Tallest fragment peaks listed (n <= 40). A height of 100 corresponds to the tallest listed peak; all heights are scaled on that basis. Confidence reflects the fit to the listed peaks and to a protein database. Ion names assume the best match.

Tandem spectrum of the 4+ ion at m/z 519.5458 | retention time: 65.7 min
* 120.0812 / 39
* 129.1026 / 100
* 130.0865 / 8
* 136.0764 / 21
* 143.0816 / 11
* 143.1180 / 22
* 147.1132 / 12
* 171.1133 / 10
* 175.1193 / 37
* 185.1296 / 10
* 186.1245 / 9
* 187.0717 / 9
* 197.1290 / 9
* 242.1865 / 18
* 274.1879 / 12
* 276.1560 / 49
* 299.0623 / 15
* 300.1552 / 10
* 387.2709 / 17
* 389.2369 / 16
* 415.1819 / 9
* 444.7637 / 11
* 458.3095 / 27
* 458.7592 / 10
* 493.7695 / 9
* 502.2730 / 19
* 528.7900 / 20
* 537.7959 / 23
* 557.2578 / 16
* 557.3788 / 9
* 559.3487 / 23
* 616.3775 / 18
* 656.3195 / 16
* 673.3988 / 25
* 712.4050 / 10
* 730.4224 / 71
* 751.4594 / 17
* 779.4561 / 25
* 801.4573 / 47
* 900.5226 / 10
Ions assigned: 276.1560 is y2; 389.2369 is y3; 559.3487 is y5; 444.7637 is y8 2+; 185.1296 is b2; 779.4561 is b7; 458.7592 is b8 2+; 502.2730 is b9 2+; 537.7959 is b10 2+; 900.5226 is b17 2+; 493.7695 is b9-NH3 2+; 528.7900 is b10-H2O 2+; 751.4594 is a7; 300.1552 is int EGL
Best candidate: IAQRPNVHSALVTEGLIKE
Confidence: 99%
Modified residues: none | Molecular formula: C91H155N27O28 | Mass error: +0.3 ppm | Intensity explained: 30% | Precursor neutral mass: 2074.154 Da

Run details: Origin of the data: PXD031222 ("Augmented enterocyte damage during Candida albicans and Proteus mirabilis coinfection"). Organisms in this study: Candida albicans and Proteus mirabilis HI4320. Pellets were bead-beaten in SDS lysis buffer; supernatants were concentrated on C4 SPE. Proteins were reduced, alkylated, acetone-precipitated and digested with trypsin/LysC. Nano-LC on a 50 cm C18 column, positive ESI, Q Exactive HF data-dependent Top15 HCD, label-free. Enzyme used for proteolysis: trypsin. Spectrometer: Q Exactive HF.